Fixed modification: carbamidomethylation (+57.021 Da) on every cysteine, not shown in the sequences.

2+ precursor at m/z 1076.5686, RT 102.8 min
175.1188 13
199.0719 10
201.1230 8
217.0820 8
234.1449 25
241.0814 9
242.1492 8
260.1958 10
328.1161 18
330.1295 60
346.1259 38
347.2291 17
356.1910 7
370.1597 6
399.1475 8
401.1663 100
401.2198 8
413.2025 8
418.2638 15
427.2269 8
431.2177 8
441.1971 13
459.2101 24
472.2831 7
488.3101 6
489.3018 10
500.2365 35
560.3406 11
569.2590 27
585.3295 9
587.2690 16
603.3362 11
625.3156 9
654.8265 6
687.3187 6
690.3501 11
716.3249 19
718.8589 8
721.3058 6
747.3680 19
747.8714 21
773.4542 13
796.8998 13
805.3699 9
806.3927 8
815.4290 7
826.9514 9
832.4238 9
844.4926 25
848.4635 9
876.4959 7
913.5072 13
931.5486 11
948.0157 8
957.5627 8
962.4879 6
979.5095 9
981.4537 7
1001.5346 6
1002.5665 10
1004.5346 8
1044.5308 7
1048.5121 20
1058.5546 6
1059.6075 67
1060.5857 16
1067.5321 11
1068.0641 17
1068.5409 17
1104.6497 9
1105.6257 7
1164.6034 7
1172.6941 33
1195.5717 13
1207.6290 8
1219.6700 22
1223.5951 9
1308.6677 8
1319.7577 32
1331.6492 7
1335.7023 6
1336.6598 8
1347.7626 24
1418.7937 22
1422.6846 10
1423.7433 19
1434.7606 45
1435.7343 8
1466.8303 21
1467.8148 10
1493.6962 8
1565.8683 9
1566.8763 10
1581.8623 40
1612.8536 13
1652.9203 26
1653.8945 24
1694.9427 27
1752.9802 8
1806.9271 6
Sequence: [Acetyl]-TDAAVSFAKDFLAGGVAAAISK 0.99
Mods: acetylation on the N-terminus | Elemental formula: C97H154N24O31 | Monoisotopic mass: 2151.1212 Da | Matched intensity: 46% | Bond coverage: 18 of 21 | From protein: ADP/ATP translocase 2 (SLC25A5, P05141) | Location: 2-23 | Neutral mass: 2151.123 Da
Peak identities: 201.1230 = internal IS, 234.1449 = y2, 241.0814 = b2-H2O, 242.1492 = internal AAV, 330.1295 = b3, 347.2291 = y3, 401.1663 = b4, 418.2638 = y4, 472.2831 = y5-NH3, 489.3018 = y5, 500.2365 = b5, 560.3406 = y6, 569.2590 = b6-H2O, 587.2690 = b6, 654.8265 = b12(2+), 690.3501 = b13(2+), 716.3249 = b7-H2O, 718.8589 = b14(2+), 747.3680 = b15(2+), 747.8714 = b15(2+) M+1, 773.4542 = y9, 796.8998 = b16(2+), 805.3699 = b8, 826.9514 = y17(2+), 832.4238 = b17(2+), 844.4926 = y10, 876.4959 = y18(2+), 957.5627 = y11, 1048.5121 = b10, 1068.0641 = prec-NH3(2+), 1104.6497 = y12, 1195.5717 = b11, 1219.6700 = y13, 1308.6677 = b12, 1347.7626 = y14, 1418.7937 = y15, 1565.8683 = y16, 1566.8763 = y16 M+1, 1652.9203 = y17

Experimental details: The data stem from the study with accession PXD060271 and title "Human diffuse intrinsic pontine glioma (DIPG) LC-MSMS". Sample origin: Homo sapiens. The protease used was trypsin. Fragmentation by HCD; spectra measured on Q Exactive HF.